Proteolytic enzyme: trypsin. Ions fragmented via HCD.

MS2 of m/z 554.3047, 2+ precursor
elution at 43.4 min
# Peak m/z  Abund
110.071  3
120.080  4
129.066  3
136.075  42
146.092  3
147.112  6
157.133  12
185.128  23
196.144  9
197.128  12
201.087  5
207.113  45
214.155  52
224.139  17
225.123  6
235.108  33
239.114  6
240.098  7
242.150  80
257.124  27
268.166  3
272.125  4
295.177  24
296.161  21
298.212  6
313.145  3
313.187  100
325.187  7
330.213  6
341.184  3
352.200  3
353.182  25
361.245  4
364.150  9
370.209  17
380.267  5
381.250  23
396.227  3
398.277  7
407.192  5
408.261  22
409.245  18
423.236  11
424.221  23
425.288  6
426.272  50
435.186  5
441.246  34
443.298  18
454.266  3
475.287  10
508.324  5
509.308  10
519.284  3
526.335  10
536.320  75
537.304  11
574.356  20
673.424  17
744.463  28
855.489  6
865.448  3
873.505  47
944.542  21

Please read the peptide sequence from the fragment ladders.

With a charge of 2+, the precursor at m/z 554.3047 amounts to 1106.595 Da as a neutral molecule.

Stepping through the y ions from the C-terminus, beginning from water plus a proton (19.018):
y1 147.112: +128.094 = K
y3 361.245: +214.133 = tentatively L/I + T, order unknown
y4 475.287: +114.042 = N
y5 574.356: +99.069 = V
y6 673.424: +99.068 = V
y7 744.463: +71.039 = A
y8 873.505: +129.042 = E
y9 944.542: +71.037 = A
Last y -> MH+ (whole peptide): 163.06 = Y

b-ion ladder, read starting at the N-terminus, from a single proton (1.007):
b2 235.108: +234.101 = tentatively A + Y, or F + S, or H + P, order unknown
b3 364.150: +129.042 = E
b4 435.186: +71.036 = A

Partial sequence: YAEAVVN(214.133 Da)K.

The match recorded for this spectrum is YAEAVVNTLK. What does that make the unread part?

The gap of 214.133 is TL, calculated 214.132.
Its calculated mass is 1106.597 Da, and the precursor gives 1106.595.

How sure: confident
Fragment assignments: immonium Y = 136.075; y1 = 147.112; a2 = 207.113; b2 = 235.108; internal-AEA = 272.125; internal-VVN = 313.187; y3 = 361.245; b3 = 364.150; a4 = 407.192; b4 = 435.186; y4 = 475.287; y5 = 574.356; y6 = 673.424; y7 = 744.463; y8-H2O = 855.489; y8 = 873.505; y9 = 944.542